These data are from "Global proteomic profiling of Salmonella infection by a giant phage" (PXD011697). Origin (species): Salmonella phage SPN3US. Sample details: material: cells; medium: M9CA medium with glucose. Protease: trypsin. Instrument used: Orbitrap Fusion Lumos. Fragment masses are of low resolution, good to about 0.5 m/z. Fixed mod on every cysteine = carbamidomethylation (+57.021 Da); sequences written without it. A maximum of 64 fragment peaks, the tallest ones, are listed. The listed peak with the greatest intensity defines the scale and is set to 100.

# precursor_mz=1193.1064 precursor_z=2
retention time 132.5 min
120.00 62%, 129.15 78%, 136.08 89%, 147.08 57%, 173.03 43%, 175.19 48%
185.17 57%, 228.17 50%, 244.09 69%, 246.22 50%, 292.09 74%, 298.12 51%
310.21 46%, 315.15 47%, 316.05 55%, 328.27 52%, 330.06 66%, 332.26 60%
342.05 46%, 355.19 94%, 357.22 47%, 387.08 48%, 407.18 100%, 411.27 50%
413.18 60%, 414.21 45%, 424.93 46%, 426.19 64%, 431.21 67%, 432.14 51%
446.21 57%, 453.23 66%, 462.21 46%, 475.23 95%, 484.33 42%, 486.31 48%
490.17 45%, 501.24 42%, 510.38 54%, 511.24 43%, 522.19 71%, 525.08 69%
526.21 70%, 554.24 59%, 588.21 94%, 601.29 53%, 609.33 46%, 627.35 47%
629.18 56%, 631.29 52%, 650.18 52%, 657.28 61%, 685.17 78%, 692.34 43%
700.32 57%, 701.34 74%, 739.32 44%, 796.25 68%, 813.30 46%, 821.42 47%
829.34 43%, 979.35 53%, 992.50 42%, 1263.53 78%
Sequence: YQDFMQPLVGTLYQLIEQAK
Conf.: 0.90
Modified residues: none
Formula: C110H169N25O32S
Bond coverage: 12 of 19
Measured neutral mass: 2384.198 Da
Stretches of unproven order: Y1-Q2, P7-V9, G10-L12, E17-A19
Assignments: 407.18 (b3), 475.23 (y4), 588.21 (y5), 685.17 (b5), 1263.53 (y11), 701.34 (y6), 292.09 (b2), 796.25 (b6-NH3), 120.00 (Imm-F), 554.24 (b4), 147.08 (y1), 813.30 (b6), 829.34 (y7), 992.50 (y8)